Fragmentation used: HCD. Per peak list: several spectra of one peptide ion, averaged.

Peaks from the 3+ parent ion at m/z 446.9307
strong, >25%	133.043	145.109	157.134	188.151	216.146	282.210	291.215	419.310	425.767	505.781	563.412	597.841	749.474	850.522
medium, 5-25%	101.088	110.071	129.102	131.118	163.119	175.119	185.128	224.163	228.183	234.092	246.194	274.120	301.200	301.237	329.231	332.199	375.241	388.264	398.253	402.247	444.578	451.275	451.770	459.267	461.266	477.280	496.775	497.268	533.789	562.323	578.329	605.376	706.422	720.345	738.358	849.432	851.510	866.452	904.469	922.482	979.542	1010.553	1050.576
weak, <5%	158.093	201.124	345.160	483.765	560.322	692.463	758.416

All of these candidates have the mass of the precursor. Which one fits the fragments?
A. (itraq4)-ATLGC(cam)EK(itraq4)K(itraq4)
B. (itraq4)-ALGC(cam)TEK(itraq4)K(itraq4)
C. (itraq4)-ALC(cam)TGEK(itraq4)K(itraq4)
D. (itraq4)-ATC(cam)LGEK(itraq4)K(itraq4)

It is C, (itraq4)-ALC(cam)TGEK(itraq4)K(itraq4).

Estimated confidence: very high, 99%
Annotated peaks: 291.215 = y1 +K(itraq4); 563.412 = y2 +K(itraq4); 282.210 = y2(2+); 692.463 = y3 +E; 749.474 = y4 +G; 375.241 = y4(2+); 850.522 = y5 +T; 425.767 = y5(2+); 1010.553 = y6 +C(cam); 505.781 = y6(2+); 562.323 = y7(2+) +L; 216.146 = b1 +(itraq4)-A; 329.231 = b2 +L; 496.775 = y6-18(2+); 497.268 = y6-17(2+); 188.151 = a1; 301.237 = a2; 461.266 = a3; 274.120 = internal LC(cam); 402.247 = internal EK(itraq4); 459.267 = internal GEK(itraq4); 560.322 = internal TGEK(itraq4); 133.043 = C(cam) immonium; 145.109 = tag ion